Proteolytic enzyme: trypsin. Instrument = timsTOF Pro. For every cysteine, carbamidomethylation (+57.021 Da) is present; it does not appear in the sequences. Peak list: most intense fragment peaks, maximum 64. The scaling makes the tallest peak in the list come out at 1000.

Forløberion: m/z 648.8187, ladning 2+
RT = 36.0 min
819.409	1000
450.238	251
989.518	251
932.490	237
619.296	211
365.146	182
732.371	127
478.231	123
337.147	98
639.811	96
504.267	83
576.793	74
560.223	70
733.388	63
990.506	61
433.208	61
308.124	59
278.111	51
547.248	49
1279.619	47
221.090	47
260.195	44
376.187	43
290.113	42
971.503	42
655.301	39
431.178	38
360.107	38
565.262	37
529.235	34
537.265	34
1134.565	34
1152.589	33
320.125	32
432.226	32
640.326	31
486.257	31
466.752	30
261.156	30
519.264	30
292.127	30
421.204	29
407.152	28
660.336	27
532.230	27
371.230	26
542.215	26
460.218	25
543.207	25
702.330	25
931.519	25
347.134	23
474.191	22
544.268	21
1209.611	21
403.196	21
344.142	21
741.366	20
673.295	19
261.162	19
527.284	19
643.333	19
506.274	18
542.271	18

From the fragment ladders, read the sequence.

The uncharged mass of the precursor at m/z 648.8187 (2+) is 1295.623 Da.

y-ion series, C-terminus onward, starting at 19.018 (water plus a proton):
y2 260.195: +241.177 = possibly K + L/I (order not shown)
y4 504.267: +244.072 = possibly D + E, or M(+15.99) + P (order not shown)
y5 619.296: +115.029 = D
y6 732.371: +113.075 = L/I
y7 819.409: +87.038 = S
y8 932.490: +113.081 = L/I
y9 989.518: +57.028 = G
y10 1152.589: +163.071 = Y
y11 1209.611: +57.022 = G
The whole peptide (MH+) lies 87.02 above the last y ion, matching S

b series, N-terminal residue first, counted from a proton (1.007):
b ion 308.124: +307.117 = possibly C(+57.02) + F (order not shown)
b ion 365.146: +57.022 = G
b ion 478.231: +113.085 = L/I
b ion 565.262: +87.031 = S

These steps get as far as SGYGLSLD[gap 244.072][gap 241.177], leaving the gaps open. Read L as L or I.

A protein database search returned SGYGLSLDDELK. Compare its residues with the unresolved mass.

DE weighs 244.070, for the gap of 244.072.
LK weighs 241.179, for the gap of 241.177.
Peptide mass: 1295.625 Da (calculated).

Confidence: secure
Labelled peaks: y2 = 260.195, internal-GYG = 278.111, b3-H2O = 290.113, b3 = 308.124, b4-H2O = 347.134, internal-DDE = 360.107, b4 = 365.146, y3-H2O = 371.230, internal-SLDD = 431.178, a5 = 450.238, b5-H2O = 460.218, y8++ = 466.752, b5 = 478.231, y4-H2O = 486.257, y4 = 504.267, a6 = 537.265, b6-H2O = 547.248, b6 = 565.262, y10++ = 576.793, y5 = 619.296, precursor-H2O++ = 639.811, b7-H2O = 660.336, y6 = 732.371, y7 = 819.409, y8 = 932.490, y9-H2O = 971.503, y9 = 989.518, y10-H2O = 1134.565, y10 = 1152.589, y11 = 1209.611